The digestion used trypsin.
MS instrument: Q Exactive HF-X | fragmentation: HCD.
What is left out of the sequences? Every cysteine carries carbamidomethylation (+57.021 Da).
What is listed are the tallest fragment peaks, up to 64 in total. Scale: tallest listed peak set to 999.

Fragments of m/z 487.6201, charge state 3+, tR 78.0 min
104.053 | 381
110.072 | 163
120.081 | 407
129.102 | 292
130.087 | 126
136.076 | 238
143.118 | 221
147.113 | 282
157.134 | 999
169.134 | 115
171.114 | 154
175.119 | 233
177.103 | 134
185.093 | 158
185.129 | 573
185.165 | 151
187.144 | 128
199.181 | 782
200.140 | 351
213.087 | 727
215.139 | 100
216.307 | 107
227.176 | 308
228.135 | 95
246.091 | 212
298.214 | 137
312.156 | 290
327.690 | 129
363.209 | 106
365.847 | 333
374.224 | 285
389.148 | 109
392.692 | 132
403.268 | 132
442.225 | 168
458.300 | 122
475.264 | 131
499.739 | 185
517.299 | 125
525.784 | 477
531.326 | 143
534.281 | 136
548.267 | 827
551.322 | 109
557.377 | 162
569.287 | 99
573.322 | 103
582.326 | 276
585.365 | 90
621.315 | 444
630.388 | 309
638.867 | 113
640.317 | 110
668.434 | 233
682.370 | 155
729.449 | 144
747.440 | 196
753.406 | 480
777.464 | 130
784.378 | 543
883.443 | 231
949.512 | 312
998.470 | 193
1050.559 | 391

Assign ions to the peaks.
  147.113 y1 +K
  403.268 y4 +AGK
  531.326 y5 +Q
  777.464 y7 +FV
  949.512 y9 +GD
  475.264 y9^2
  1050.559 y10 +T
  525.784 y10^2
  582.326 y11^2 +L
  638.867 y12^2 +L
  185.129 b2 +AL
  298.214 b3 +L
  129.102 y1-H2O
  130.087 y1-NH3
  573.322 y11-H2O^2
  157.134 a2
  120.081 F immonium

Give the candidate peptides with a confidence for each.
ALLLTGDFVQAGKK
Assignment confidence: 0.99
Likely also present: GFGHIGIAVPDVYSACKR/4 at m/z 487.50, with y1 175.119, y4 534.281, b6 569.287, y5 621.315, b7 682.370, b8 753.406, y6 784.378, y7 883.443, y8 998.470